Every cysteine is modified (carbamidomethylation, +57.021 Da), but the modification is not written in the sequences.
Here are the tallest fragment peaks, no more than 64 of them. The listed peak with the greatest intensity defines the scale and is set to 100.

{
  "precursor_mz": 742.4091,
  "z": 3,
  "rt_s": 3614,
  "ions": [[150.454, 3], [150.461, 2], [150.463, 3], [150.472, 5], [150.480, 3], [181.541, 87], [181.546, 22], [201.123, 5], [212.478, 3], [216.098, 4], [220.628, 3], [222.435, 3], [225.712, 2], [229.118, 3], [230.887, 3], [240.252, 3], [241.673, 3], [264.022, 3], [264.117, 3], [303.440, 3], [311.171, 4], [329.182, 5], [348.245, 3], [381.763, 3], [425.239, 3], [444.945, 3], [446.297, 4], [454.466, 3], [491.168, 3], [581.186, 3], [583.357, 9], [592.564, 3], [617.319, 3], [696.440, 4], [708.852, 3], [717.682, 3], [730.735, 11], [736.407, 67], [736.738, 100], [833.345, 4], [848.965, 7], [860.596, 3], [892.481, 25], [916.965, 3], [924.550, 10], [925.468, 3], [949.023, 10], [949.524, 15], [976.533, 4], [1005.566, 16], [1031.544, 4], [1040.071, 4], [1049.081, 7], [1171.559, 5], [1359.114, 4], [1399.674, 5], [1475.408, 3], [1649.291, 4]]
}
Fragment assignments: 446.297 (y4+), 583.357 (y5+), 696.440 (y6+), 924.550 (y8+), 848.965 (y15++), 892.481 (y16++), 949.023 (y17++), 1005.566 (y18++), 1049.081 (y19++), 216.098 (b2+), 329.182 (b3+), 708.852 (b13++), 311.171 (b3-H2O+), 425.239 (b4-NH3+), 1171.559 (b11-NH3+), 1399.674 (b13-NH3+), 925.468 (b17-NH3++), 1031.544 (b19-NH3++), 736.407 (p-H2O+++), 736.738 (p-NH3+++), 201.123 (int SL), 229.118 (int ID), 949.524 (y17++ isotope)
Top hit: QSLLSTDREASIDILHSIVK (99%)
Mods: none; Chemical formula: C96H165N27O33; Calculated monoisotopic mass: 2224.2063 Da; Mass error: -0.4 ppm; Share of listed intensity explained: 59%; Bonds covered: 10 of 19; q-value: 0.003; From protein: 26S proteasome non-ATPase regulatory subunit 11 (PSMD11, O00231); Species: Homo sapiens; Order taken from the database: T6-I12, S17-K20

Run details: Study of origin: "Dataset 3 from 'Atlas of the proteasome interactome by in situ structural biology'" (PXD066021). Sample from Homo sapiens. The proteins were cleaved with trypsin. The mass spectrometer was Orbitrap Eclipse.